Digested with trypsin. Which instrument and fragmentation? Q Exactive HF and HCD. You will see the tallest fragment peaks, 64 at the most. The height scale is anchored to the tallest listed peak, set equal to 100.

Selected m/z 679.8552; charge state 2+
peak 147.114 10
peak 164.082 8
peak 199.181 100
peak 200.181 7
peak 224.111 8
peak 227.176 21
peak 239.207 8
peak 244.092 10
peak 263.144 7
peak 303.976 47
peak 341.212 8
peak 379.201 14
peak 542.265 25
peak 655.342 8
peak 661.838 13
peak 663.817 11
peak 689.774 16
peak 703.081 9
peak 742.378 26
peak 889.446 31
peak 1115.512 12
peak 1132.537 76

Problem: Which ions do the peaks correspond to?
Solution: 147.114 y1 +K; 379.201 y3 +MT; 542.265 y4 +Y; 655.342 y5 +I; 742.378 y6 +S; 889.446 y7 +F; 1132.537 y9 +NE; 227.176 b2 +LI; 341.212 b3 +N; 1115.512 y9-NH3; 199.181 a2; 244.092 internal-NE

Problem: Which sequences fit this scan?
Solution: LINEFSIYMTK
Confidence in the match: 0.99

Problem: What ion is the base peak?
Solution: For m/z 199.181, the assignment is a2: the first 2 residues (LI), charge 1+, minus CO.

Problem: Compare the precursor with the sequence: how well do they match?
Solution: The expected m/z is 679.8549, making the error +0.5 ppm.

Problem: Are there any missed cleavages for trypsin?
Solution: No missed cleavages.

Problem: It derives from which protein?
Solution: Aspartate aminotransferase, mitochondrial (got2a, Q7SYK7), residues 392 to 402.